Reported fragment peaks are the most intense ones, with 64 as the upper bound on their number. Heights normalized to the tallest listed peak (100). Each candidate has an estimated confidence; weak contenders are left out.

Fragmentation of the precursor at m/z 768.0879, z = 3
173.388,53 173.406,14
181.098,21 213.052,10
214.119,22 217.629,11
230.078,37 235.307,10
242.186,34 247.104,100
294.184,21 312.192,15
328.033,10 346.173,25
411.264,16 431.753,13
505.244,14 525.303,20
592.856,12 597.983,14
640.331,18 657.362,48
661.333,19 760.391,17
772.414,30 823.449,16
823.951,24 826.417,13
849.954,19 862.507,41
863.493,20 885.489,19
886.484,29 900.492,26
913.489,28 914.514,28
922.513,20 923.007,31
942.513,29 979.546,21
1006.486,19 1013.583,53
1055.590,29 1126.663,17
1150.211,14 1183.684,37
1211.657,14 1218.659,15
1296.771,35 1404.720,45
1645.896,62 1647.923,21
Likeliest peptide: IKPPYFPAVIGLYGEPTIVNN
Confidence: 99%
PTMs: none; Theoretical neutral mass: 2301.2409 Da; Error: +0.4 ppm; Cleavages seen: 10 of 20; Protein: NADH-quinone oxidoreductase subunit 1 (nqo1, A0A0D8FWY3); Position in protein: 188-208; Organism: Ferrimicrobium acidiphilum; Specificity: one end was not made by the enzyme; Order taken from the database: I1-K2, P3-A8, Y13-E15, P16-T17
Matched peaks: y(2) (247.10) | b(15) (1645.90) | b(9) (1013.58) | y(6) (657.36) | y(2)-NH3 (230.08) | b(11) (1183.68) | b(12) (1296.77) | b(2) (242.19) | b(17) 2+ M+1 (923.01) | b(17)-H2O 2+ (913.49) | b(8) (914.51) | y(3) (346.17) | b(15) 2+ M+1 (823.95) | internal VN (214.12) | internal PTI-H2O (294.18) | internal PTIVN (525.30) | b(17) 2+ (922.51) | y(9) (1006.49) | y(6)-NH3 (640.33) | b(10) (1126.66) | b(15) 2+ (823.45) | internal PTI (312.19) | internal PPYF (505.24)

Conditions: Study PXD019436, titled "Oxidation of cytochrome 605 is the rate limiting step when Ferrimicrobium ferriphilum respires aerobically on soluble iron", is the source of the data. organism=Ferrimicrobium acidiphilum DSM 19497. Sample details: run type: fraction series; strain: DSM 19497; material: cells; fraction: basic reverse phase fraction 05. Digest: trypsin. The mass spectrometer used was Orbitrap Fusion, with HCD as the fragmentation method.